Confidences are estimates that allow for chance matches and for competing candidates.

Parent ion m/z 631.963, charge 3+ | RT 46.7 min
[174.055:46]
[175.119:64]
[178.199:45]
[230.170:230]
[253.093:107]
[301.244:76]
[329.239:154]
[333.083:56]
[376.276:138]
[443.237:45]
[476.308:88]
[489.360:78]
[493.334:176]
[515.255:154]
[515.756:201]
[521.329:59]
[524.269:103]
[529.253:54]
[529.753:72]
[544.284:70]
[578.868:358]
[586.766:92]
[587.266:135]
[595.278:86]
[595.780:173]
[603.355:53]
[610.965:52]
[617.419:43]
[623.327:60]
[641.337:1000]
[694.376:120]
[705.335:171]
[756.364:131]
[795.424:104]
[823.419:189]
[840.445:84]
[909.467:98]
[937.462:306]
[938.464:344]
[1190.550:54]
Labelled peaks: {"175.119": "y1", "705.335": "y6", "329.239": "b1", "476.308": "b2", "694.376": "b3", "823.419": "b4", "937.462": "b5", "595.278": "b7²⁺", "443.237": "y4-CH4SO", "544.284": "y5-CH4SO", "641.337": "y6-CH4SO", "756.364": "y7-CH4SO", "529.253": "b6-NH3²⁺", "586.766": "b7-NH3²⁺", "301.244": "a1", "795.424": "a4", "909.467": "a5", "230.170": "cleaved tag", "529.753": "b6-NH3²⁺ M+1", "938.464": "b5 M+1"}
Proposed peptides:
* (+229.16)-VFW(+31.99)ENHDPTQGM(+15.99)R - 0.85
Molecular formula: C79[13C]4H121N22[15N]O26S
Calculated monoisotopic mass: 1892.8678 Da
Cleavages seen: 7 of 12
Species: Mus musculus

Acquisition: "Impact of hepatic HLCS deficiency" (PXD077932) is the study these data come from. The sample material stems from Mus musculus. The sample: run type: fraction series; material: liver; genotype: Hlcs floxed; time: 24 h fasted; tmt mix: eGFP-injected control and iCre-injected Hlcs liver knockout; fraction: 5. The digesting enzyme was trypsin. Tandem mass spectra were obtained on Orbitrap Fusion Lumos by means of HCD fragmentation.